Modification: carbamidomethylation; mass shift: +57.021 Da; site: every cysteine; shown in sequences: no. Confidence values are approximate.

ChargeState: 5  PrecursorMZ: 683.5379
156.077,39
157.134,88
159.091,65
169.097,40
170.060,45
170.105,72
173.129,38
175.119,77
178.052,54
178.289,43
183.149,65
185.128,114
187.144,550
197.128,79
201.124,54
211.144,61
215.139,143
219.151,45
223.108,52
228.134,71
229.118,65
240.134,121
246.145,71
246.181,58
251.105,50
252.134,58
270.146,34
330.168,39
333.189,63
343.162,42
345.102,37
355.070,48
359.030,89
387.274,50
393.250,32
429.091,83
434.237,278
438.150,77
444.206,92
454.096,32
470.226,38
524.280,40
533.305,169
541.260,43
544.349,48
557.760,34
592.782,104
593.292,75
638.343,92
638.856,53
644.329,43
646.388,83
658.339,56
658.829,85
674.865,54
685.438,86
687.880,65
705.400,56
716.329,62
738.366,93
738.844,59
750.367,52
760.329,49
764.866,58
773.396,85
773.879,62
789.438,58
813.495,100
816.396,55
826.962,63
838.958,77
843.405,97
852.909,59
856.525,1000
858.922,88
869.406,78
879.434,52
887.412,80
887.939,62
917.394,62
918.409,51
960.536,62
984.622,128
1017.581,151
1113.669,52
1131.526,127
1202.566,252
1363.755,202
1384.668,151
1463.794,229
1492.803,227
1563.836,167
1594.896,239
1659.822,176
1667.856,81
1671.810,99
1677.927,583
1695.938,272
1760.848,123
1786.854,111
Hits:
1) IAMPHDDHITALCFNNAESYEKPILVTASR - almost certain, 99%
Chemical formula: C149H233N41O47S2
Theoretical neutral mass: 3412.6544 Da
Mass error: -0.4 ppm
Intensity explained: 31%
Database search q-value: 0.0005
Protein match: WD repeat-containing protein 75 (Wdr75, Q3U821)
Residues: 436-465
Neutral mass: 3412.653 Da
Order taken from the database: I1-A2, M3-H8, I9-T10, L12-N16, S19-Y20, P23-I24, A28-S29
Labelled peaks:
856.525 → y8+
434.237 → y4+
1202.566 → b11+
1492.803 → y13+
1363.755 → y12+
533.305 → y5+
1563.836 → y14+
984.622 → y9+
1131.526 → b10+
185.128 → b2+
592.782 → b11-H2O++
157.134 → a2+
646.388 → y6+
175.119 → y1+
333.189 → y3+
917.394 → b8+
1113.669 → y10+

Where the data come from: The sample was sourced from Mus musculus. Conditions of this sample: strain: EGFP-SSC cell line; material: spermatogonial stem cell lysate; treatment: H3S10ph peptide bait; time: 48 h differentiation co-culture; extract: biotin-streptavidin peptide pull-down, on-bead digest. Enzyme used for proteolysis: trypsin. MS used: Orbitrap Fusion Lumos. The software merged each recognised isotope cluster into one peak at charge 1.